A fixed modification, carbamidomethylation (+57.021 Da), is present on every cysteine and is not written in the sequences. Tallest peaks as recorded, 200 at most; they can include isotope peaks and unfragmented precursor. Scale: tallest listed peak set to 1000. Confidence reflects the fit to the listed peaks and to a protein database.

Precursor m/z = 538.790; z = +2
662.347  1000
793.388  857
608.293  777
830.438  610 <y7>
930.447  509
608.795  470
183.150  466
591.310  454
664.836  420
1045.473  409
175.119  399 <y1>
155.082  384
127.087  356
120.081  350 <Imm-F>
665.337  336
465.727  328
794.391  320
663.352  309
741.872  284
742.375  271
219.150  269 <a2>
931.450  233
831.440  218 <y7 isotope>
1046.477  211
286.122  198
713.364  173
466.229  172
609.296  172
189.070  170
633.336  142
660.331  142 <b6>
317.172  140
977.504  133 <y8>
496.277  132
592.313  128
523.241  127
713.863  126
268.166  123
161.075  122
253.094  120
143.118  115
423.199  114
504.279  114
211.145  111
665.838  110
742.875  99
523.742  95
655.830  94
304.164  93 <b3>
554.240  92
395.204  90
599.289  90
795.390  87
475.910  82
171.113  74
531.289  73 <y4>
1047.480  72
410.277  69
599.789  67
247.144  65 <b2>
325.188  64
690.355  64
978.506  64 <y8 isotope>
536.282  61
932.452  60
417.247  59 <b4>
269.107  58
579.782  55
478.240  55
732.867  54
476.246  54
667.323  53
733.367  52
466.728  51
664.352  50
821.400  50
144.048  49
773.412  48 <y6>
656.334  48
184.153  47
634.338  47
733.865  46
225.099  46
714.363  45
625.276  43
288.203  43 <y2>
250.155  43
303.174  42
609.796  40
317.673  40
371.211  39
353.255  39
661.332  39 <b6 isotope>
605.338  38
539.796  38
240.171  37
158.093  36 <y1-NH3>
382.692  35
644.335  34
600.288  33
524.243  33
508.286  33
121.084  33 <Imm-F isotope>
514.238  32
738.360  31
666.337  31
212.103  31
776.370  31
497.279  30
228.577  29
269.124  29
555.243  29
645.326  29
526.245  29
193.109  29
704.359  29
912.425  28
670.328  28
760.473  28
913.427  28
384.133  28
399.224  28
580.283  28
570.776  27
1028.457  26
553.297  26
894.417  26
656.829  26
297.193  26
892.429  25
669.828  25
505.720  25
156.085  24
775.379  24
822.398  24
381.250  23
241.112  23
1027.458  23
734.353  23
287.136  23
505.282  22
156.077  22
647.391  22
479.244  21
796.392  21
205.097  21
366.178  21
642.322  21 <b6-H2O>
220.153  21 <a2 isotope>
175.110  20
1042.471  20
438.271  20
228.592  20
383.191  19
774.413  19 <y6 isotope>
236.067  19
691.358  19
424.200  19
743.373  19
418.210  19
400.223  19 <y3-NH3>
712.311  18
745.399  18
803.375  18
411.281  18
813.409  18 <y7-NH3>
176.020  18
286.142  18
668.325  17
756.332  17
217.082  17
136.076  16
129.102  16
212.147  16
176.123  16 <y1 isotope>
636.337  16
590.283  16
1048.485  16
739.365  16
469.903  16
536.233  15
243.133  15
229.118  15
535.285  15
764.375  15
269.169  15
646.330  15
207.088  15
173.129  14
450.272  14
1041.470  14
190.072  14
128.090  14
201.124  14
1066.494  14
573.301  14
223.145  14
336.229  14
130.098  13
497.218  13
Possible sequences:
1. VFGLENELR | very high
Modified residues: none
Molecular formula: C48H77N13O15
Intensity explained: 15%
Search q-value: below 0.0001
Precursor neutral mass: 1075.565 Da
Order not fixed by the main ion series: none
Looks chimeric with: MGPLGLDHMASSIER (3+), giving b2 189.070 | b3 286.122 | y4 504.279 | y5 591.310 | y6 662.347 | y7 793.388 | b8 821.400 | y8 930.447 | y9 1045.473

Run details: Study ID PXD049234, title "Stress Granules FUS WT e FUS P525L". The material is from Homo sapiens. Proteolysis was carried out with trypsin. For these measurements the instrument was Orbitrap Exploris 480 and fragmentation was done by HCD.